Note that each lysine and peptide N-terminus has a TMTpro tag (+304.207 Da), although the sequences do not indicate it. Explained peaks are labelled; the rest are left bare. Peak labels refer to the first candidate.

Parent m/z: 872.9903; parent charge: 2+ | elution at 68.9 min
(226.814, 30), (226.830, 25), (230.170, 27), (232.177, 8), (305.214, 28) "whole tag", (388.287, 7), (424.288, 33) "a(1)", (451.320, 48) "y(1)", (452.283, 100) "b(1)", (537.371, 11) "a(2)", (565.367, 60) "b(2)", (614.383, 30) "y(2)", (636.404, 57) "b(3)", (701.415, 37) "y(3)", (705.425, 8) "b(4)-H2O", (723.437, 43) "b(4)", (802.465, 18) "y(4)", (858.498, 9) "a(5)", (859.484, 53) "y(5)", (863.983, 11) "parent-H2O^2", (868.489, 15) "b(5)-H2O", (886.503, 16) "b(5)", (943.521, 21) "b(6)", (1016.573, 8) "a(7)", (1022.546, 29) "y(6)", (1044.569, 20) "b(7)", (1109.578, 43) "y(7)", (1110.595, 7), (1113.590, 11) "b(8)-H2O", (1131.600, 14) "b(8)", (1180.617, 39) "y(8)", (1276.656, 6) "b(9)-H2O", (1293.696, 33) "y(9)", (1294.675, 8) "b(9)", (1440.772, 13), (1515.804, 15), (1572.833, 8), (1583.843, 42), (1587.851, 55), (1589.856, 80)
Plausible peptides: {"FIASYGTSYK": "confident, 99%"}
Modified residues: only the fixed ones
Molecular formula: C70[13C]14H127N13[15N]4O22
Precursor error: -1.8 ppm
Bond coverage: 9 of 9
Stretches of unproven order: none

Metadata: The digesting enzyme was trypsin. Spectra from Orbitrap Fusion Lumos.